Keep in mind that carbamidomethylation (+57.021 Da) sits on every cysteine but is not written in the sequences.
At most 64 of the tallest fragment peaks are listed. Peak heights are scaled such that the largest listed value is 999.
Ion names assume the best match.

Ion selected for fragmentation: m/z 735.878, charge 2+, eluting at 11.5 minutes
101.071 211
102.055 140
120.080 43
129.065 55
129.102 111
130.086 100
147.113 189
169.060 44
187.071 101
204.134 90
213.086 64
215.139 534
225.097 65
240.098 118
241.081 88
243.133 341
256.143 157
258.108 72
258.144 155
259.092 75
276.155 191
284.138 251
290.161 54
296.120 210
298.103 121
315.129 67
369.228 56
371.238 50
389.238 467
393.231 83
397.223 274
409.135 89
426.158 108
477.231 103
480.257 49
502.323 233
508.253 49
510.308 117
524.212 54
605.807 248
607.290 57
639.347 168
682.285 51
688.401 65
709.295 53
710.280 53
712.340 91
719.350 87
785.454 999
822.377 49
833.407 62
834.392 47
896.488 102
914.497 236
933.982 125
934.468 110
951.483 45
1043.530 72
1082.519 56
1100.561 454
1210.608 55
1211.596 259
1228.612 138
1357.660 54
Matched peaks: immonium Q = 101.071 | immonium E = 102.055 | y1-H2O = 129.102 | y1-NH3 = 130.086 | y1 = 147.113 | int(GE-H2O) = 169.060 | int(GE) = 187.071 | a2 = 215.139 | int(EQ-H2O) = 240.098 | int(EE-H2O) = 241.081 | b2 = 243.133 | int(PW-CO) = 256.143 | int(EQ) = 258.108 | y2-H2O = 258.144 | int(EE) = 259.092 | y2 = 276.155 | int(PW) = 284.138 | int(EQG) = 315.129 | y3 = 389.238 | y6++ = 393.231 | int(PWI) = 397.223 | y4 = 502.323 | int(PWIL) = 510.308 | y10-H2O++ = 605.807 | int(PWILE) = 639.347 | y5 = 688.401 | y6 = 785.454 | y7-H2O = 896.488 | y7 = 914.497 | y8 = 1043.530 | b9 = 1082.519 | y9 = 1100.561 | y10-H2O = 1210.608 | y10-NH3 = 1211.596 | y10 = 1228.612 | y11 = 1357.660
ID: IEQGEEPWILEK
Probability correct: 99%
Elemental formula: C67H103N15O22; Calculated monoisotopic mass: 1469.7402 Da; Bond coverage: 11 of 11; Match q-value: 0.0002

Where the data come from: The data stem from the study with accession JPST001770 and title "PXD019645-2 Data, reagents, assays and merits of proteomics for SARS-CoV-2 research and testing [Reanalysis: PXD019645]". Proteolysis: trypsin. MS/MS acquired on Orbitrap Fusion Lumos.